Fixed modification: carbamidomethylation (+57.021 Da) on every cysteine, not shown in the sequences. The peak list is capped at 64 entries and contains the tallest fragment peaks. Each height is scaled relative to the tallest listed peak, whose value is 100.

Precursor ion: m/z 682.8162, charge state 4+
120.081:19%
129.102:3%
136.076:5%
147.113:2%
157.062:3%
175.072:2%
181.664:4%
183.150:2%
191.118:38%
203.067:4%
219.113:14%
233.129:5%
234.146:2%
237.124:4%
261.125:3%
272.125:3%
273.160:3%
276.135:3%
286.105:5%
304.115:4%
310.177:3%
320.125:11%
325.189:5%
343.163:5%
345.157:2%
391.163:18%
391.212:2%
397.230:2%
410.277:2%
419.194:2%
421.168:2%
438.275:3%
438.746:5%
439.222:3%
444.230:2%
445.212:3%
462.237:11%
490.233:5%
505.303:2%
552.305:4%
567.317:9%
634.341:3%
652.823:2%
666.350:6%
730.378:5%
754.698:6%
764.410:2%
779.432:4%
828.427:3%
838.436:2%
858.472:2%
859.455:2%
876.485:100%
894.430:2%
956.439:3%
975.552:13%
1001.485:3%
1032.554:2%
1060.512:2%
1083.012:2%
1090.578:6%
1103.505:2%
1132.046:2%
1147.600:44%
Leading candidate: SDTYPYVDIREDDVTMGHEATVSK - 90%
PTMs: none; Elemental formula: C116H178N30O44S; Monoisotopic mass: 2727.2334 Da; Precursor error: +0.8 ppm; Bond coverage: 12 of 23; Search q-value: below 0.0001; Source protein: Iron-sulfur cluster assembly SufBD family protein Rv1461 (Rv1461, P9WFP7); Residues: 767-790; Species: Mycobacterium tuberculosis; Order not shown by the fragments: S1-D2, V7-D8, I9-V14, T15-M16, G17-H18, A20-V22
Labelled peaks: 129.102 [y1-H2O]; 136.076 [immonium Y]; 147.113 [y1]; 175.072 [a2]; 203.067 [b2]; 234.146 [y2]; 286.105 [b3-H2O]; 304.115 [b3]; 505.303 [y5]; 634.341 [y6]; 754.698 [y20+++]; 828.427 [y8]; 894.430 [y16++]; 1001.485 [y18++]; 1060.512 [y10]; 1083.012 [y19++]
Another precursor seems to contribute: AFGDVPLNLEYK, 2+, precursor 683.36. Ions: 219.113 [b2]; 276.135 [b3]; 310.177 [y2]; 391.163 [b4]; 439.222 [y3]; 490.233 [b5]; 552.305 [y4]; 666.350 [y5]; 779.432 [y6]; 876.485 [y7]; 975.552 [y8]; 1090.578 [y9]; 1147.600 [y10]

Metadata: Organism: Mycobacterium tuberculosis H37Rv. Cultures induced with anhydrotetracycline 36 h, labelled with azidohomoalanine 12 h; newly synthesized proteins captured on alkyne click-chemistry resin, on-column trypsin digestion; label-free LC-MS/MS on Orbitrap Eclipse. Enzyme used for proteolysis: trypsin. Which instrument? Orbitrap Eclipse.